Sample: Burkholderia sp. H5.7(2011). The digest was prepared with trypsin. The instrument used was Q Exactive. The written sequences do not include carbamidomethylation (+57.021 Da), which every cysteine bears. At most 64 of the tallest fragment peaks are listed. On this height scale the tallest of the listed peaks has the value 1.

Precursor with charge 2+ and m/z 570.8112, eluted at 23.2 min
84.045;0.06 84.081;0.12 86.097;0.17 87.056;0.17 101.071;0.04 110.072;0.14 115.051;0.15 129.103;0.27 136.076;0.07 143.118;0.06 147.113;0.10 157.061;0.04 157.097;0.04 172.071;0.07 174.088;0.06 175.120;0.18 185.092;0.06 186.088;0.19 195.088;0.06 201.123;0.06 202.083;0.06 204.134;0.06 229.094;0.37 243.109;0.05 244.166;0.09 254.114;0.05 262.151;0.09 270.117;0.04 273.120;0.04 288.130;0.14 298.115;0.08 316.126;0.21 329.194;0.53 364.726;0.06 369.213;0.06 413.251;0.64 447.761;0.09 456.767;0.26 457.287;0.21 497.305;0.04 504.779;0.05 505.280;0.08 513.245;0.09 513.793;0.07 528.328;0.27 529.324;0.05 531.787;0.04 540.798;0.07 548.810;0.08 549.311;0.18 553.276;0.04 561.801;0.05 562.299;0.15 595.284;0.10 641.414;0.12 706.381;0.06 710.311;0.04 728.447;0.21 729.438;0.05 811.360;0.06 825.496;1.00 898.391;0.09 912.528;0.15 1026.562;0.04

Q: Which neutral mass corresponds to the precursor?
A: Computed: 1139.608 Da. Method: (m/z − 1.00728) × 2.

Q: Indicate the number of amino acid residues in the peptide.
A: 11 residues.

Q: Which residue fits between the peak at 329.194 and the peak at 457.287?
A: The observed gap, 128.093, agrees with the residue mass of lysine (K), 128.095.

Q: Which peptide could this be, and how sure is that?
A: [Carbamyl]-ANSPSLAKPGR
Confidence: 85%
Other contenders: none

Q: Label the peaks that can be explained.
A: 84.081: immonium K-NH3 | 86.097: immonium L/I | 87.056: a1 | 115.051: b1 | 157.097: int. SP-CO | 174.088: int. NS-CO | 175.120: y1 | 185.092: int. SP | 201.123: int. SL | 202.083: int. NS | 229.094: b2 | 288.130: a3 | 298.115: b3-H2O | 316.126: b3 | 329.194: y3 | 364.726: y7++ | 369.213: int. PSLA | 413.251: y8++ | 447.761: y9-H2O++ | 456.767: y9++ | 457.287: y4 | 504.779: y10-H2O++ | 505.280: y10-NH3++ | 513.793: y10++ | 528.328: y5 | 561.801: precursor-H2O++ | 562.299: precursor-NH3++ | 595.284: b6-H2O | 641.414: y6 | 728.447: y7 | 825.496: y8 | 912.528: y9 | 1026.562: y10

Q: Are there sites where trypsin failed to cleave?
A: No, none.

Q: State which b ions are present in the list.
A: b1, b2 and b3.

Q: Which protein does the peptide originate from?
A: Protein translocase subunit SecY (secY, A0A081V0W6, Burkholderia cepacia), residues 2 to 12; the same sequence is also encoded elsewhere (other genes: 1).